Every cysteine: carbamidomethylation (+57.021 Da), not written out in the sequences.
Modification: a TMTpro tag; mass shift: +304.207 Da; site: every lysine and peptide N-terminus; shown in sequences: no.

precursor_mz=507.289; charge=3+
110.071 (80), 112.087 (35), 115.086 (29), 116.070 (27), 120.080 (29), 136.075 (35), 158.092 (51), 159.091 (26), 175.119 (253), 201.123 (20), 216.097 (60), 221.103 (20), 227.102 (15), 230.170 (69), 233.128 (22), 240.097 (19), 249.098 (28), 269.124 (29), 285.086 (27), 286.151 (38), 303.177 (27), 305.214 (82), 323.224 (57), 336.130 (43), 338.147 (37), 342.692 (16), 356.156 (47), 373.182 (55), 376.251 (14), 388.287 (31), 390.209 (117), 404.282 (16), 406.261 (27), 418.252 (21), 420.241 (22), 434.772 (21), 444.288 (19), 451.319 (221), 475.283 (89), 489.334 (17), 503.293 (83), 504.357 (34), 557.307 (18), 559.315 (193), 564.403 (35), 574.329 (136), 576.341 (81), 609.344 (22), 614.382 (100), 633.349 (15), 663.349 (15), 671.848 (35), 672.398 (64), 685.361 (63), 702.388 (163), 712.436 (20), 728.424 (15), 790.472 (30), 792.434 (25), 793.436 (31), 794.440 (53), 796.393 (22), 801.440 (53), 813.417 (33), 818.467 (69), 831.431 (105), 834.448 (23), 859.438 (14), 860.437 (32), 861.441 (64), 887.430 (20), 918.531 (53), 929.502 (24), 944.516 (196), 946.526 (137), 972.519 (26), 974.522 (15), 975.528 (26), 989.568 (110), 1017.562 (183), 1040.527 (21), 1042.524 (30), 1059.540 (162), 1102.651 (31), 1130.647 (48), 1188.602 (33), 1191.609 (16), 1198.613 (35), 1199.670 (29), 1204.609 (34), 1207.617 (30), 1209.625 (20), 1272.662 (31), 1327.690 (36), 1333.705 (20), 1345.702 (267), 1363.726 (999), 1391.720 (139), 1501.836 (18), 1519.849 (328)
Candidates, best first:
1. RDLEQAISQR, near certain, 99%
Modifications: only the fixed ones
Formula: C57[13C]7H111N19[15N]2O21
Theoretical neutral mass: 1518.8439 Da
Explained intensity: 46%
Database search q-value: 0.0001
Source protein: Transcription factor p65 (Rela, Q04207)
Species: Mus musculus
Neutral mass: 1518.845 Da
Order not shown by the fragments: none
Assigned peaks: imm. R-NH3 112.087, y1-NH3 158.092, y1 175.119, y2-NH3 286.151, y2 303.177, cleaved tag 305.214, y6-H2O++ 342.692, y3-NH3 373.182, y3 390.209, y4 503.293, y5-NH3 557.307, b2-NH3 559.315, y5 574.329, b2 576.341, b8++ 609.344, b3-NH3 672.398, y6-NH3 685.361, y6 702.388, a4 790.472, b4-NH3 801.440, y7-H2O 813.417, b4 818.467, y7 831.431, a5 918.531, b5-NH3 929.502, y8 944.516, b5 946.526, a6 989.568, b6 1017.562, y9 1059.540, a7 1102.651, b7 1130.647, b8-H2O 1199.670, prec 1519.849

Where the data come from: Sample organism: Mus musculus. Digested with trypsin. Instrument: Orbitrap Fusion Lumos.